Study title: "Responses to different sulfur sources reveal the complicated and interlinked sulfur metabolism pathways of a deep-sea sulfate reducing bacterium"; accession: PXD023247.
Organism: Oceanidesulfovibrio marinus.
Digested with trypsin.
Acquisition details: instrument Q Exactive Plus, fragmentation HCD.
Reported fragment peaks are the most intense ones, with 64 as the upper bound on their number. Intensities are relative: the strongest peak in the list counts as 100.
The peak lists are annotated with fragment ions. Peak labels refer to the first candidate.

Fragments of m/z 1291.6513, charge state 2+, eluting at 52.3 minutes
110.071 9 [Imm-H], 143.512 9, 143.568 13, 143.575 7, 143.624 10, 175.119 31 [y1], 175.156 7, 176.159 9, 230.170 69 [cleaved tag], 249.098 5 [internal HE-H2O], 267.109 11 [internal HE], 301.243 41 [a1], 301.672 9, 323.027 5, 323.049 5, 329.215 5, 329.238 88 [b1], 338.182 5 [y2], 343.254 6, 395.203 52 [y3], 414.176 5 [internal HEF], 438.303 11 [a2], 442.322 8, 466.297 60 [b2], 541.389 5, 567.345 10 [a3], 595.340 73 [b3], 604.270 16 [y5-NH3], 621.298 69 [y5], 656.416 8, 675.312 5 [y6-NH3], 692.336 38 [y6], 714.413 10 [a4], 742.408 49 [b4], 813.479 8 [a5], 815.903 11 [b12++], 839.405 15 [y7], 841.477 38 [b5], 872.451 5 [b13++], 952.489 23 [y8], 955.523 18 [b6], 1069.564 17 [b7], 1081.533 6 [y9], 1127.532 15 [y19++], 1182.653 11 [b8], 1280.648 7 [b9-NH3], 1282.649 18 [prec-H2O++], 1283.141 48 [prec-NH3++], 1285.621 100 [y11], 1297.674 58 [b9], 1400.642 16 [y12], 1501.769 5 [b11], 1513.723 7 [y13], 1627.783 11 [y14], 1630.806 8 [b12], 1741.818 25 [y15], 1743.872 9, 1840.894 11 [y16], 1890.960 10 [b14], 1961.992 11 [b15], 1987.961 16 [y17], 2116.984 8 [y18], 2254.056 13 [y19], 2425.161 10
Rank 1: (+229.16)-VHEFVNNLDGFELFAPEGYR
Confidence in the match: very high
Other candidates: none
Modifications: a TMT 6/10/11-plex tag on the N-terminus; Molecular formula: C117[13C]4H173N28[15N]O34; Calculated monoisotopic mass: 2581.2804 Da; Precursor mass error: +2.9 ppm; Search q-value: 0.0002; From protein: Alanine--glyoxylate aminotransferase family protein (E8L03_19255, A0ABX6NMI2); Position in protein: 282-301; Measured neutral mass: 2581.288 Da